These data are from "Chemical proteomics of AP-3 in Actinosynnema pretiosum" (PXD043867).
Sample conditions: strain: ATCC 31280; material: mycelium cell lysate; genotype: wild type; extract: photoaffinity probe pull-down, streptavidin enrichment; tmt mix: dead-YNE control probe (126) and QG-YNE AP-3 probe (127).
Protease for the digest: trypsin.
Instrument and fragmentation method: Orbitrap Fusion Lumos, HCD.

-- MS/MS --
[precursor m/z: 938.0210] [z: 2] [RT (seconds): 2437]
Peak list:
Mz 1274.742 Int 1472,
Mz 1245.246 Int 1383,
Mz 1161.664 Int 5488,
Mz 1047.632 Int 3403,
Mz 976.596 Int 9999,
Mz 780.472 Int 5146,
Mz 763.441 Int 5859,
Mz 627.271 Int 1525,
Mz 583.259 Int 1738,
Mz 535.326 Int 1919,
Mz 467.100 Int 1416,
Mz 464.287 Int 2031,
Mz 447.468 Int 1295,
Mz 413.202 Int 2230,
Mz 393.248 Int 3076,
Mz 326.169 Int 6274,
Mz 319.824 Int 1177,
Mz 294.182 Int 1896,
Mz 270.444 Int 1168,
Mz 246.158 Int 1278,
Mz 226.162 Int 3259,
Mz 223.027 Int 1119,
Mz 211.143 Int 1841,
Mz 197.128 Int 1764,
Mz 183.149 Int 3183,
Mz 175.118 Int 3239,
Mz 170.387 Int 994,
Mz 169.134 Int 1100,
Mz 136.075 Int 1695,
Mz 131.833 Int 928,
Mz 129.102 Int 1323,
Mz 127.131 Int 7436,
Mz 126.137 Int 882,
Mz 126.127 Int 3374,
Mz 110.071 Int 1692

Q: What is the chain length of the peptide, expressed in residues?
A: It contains 19 residues.

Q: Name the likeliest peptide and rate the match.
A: PLDSTSINAPVPPVVAAAR
Confidence: near certain
Other candidates: none found

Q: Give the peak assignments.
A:
* 169.134 = internal PV-CO
* 175.118 = y1
* 183.149 = a2
* 197.128 = internal PV
* 211.143 = b2
* 246.158 = y2
* 294.182 = internal PVP
* 326.169 = b3
* 393.248 = internal VPPV
* 413.202 = b4
* 464.287 = internal PPVVA
* 535.326 = internal PPVVAA
* 763.441 = y8-NH3
* 780.472 = y8
* 976.596 = y10
* 1047.632 = y11
* 1161.664 = y12
* 1274.742 = y13

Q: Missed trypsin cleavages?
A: Zero missed sites.

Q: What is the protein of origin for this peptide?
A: Glutamyl-tRNA(Gln) amidotransferase subunit A (gatA, A0AA45L3Q7), residues 237 to 255.

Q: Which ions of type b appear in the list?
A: b2, b3 and b4.

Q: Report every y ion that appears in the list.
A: y1, y2, y8, y10, y11, y12 and y13.